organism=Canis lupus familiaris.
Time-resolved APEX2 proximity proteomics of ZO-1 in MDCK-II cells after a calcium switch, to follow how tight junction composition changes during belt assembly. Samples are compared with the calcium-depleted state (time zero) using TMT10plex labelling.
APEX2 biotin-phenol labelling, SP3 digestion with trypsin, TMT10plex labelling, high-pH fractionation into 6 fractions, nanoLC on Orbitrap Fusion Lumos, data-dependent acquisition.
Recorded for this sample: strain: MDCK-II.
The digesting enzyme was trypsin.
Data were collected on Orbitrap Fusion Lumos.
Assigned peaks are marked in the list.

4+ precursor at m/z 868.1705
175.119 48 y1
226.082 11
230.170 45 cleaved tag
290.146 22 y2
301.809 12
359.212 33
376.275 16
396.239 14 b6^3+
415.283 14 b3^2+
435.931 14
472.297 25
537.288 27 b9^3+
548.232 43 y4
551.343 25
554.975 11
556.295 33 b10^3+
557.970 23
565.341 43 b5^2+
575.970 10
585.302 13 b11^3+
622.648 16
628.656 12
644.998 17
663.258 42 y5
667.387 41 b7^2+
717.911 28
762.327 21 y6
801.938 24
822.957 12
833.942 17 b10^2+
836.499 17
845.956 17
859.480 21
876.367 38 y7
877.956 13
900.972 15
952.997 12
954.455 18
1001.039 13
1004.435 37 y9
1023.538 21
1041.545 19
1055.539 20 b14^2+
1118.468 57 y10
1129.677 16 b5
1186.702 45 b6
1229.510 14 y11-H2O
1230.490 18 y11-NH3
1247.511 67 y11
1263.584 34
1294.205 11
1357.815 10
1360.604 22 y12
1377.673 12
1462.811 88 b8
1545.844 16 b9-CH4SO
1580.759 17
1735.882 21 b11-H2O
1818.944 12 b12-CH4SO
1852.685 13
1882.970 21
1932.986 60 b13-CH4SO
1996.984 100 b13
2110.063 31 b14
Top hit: [TMT6plex]-IK[TMT6plex]EYHGFEM[Oxidation]GSENLIENGANVDEEDR (confidence 98%)
Modifications: a TMT 6/10/11-plex tag on the N-terminus, a TMT 6/10/11-plex tag on K2 and oxidation on M9
Formula: C142[13C]8H231N37[15N]2O53S
Precursor error: +0.6 ppm
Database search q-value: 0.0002
Order taken from the database: I1-E3, Y4-H5, E12-N13, G18-A19